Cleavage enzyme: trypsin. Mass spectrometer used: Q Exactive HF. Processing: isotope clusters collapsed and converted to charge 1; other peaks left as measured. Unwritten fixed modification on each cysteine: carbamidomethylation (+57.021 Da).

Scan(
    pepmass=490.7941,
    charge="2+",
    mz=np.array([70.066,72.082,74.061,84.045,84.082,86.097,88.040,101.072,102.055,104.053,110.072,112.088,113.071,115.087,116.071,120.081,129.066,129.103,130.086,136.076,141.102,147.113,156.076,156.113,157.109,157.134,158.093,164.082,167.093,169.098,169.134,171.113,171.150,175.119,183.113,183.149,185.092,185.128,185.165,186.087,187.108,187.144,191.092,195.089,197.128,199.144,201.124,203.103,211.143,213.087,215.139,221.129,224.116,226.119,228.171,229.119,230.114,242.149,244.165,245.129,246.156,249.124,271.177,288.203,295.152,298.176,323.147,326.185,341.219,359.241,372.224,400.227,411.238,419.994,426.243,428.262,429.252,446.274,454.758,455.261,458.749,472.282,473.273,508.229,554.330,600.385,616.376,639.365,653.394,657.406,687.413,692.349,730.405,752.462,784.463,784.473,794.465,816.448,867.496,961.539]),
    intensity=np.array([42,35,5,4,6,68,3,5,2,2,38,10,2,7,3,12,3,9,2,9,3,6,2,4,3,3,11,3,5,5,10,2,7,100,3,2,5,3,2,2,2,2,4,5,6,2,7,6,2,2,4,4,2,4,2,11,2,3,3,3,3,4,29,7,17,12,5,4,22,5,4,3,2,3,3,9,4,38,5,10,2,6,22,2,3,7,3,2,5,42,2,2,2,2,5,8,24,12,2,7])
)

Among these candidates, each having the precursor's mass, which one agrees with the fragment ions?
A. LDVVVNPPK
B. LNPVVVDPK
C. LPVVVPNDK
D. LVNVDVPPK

The answer is A.

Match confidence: almost certain
Fragment matches: y1+ +K (147.11); y2+ +P (244.17); y3+ +P (341.22); y4+ +N (455.26); y5+ +V (554.33); y6+ +V (653.39); y7+ +V (752.46); y8+ +D (867.50); b2+ +LD (229.12); y1-H2O+ (129.10); y1-NH3+ (130.09); a2+ (201.12); immonium P (70.07); immonium V (72.08); immonium K-NH3 (84.08); immonium L/I (86.10); immonium D (88.04)